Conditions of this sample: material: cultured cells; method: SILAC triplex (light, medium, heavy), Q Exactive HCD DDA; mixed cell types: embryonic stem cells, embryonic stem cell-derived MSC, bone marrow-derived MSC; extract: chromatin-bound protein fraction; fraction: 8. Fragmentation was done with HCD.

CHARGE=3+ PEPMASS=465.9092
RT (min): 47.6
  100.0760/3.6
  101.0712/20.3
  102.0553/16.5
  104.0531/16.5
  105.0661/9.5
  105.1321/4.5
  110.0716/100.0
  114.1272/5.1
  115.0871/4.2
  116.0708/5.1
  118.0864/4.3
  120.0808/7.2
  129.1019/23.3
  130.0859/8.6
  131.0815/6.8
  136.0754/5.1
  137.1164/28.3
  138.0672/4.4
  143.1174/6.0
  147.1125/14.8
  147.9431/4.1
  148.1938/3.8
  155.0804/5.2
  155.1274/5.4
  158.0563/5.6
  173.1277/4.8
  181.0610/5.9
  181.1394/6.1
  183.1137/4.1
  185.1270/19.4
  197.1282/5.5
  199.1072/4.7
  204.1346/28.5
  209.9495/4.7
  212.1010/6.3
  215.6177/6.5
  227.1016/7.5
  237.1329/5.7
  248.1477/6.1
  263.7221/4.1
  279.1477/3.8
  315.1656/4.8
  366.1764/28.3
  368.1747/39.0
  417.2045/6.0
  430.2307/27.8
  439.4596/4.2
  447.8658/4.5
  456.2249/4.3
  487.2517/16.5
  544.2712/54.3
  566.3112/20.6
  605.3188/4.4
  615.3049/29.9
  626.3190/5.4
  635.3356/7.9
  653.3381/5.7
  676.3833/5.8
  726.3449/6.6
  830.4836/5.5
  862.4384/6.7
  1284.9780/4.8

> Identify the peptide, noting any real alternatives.
MVHVVSQAGGPEGK, 90%

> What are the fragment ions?
101.0712 (Imm-Q) | 102.0553 (Imm-E) | 104.0531 (Imm-M) | 110.0716 (Imm-H) | 129.1019 (y1-H2O) | 130.0859 (y1-NH3) | 147.1125 (y1) | 155.0804 (internal GP) | 199.1072 (internal PE-CO) | 204.1346 (y2) | 212.1010 (internal GGP) | 215.6177 (y4(2+)) | 227.1016 (internal PE) | 237.1329 (internal VH) | 315.1656 (y3-H2O) | 368.1747 (b3) | 430.2307 (y4) | 456.2249 (y10-H2O(2+)) | 487.2517 (y5) | 544.2712 (y6) | 566.3112 (b5) | 615.3049 (y7) | 635.3356 (b6-H2O) | 653.3381 (b6) | 726.3449 (y8-NH3)